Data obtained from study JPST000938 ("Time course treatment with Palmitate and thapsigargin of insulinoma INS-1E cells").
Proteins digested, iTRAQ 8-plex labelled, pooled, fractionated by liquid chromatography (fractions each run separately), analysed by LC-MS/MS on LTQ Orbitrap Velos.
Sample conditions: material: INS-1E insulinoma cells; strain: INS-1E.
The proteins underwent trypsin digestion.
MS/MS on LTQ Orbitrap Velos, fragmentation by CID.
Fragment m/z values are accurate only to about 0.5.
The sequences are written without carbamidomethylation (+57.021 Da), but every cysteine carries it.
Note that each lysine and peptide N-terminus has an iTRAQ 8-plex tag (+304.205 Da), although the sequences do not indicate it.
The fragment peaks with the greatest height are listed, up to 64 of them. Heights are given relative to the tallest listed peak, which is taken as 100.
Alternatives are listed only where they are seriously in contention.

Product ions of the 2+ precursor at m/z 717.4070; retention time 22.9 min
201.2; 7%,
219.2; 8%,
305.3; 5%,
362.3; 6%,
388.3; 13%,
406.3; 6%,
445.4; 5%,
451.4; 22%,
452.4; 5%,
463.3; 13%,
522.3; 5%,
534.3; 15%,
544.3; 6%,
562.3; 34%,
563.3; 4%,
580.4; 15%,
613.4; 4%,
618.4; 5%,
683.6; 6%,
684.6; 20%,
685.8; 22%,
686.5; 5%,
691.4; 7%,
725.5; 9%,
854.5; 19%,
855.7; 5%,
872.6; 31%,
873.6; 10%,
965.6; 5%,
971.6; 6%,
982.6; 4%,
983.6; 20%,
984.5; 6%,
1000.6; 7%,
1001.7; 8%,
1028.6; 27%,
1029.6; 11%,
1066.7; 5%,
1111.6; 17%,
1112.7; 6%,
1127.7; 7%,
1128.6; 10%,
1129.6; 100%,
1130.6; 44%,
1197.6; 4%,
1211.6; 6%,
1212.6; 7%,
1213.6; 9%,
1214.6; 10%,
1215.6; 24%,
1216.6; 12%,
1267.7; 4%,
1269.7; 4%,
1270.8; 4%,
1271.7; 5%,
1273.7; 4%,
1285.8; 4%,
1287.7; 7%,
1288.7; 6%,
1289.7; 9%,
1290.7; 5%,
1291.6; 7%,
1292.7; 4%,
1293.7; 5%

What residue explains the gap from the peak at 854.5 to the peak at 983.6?
The gap amounts to 129.1; the matching residue is glutamate (E) at residue mass 129.0.

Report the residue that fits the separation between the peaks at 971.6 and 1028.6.
Peak-to-peak difference 57.0; matches glycine (G), residue mass 57.0.

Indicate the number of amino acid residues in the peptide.
Its length is 7 residues.

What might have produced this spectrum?
  TGVYEEK | 0.99

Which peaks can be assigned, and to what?
451.4	y1
580.4	y2
872.6	y4
971.6	y5
1028.6	y6
406.3	b1
463.3	b2
562.3	b3
725.5	b4
854.5	b5
983.6	b6
691.4	y3-H2O
445.4	b2-H2O
544.3	b3-H2O
965.6	b6-H2O
534.3	a3
452.4	y1 M+1
855.7	b5 M+1
873.6	y4 M+1
984.5	b6 M+1
1029.6	y6 M+1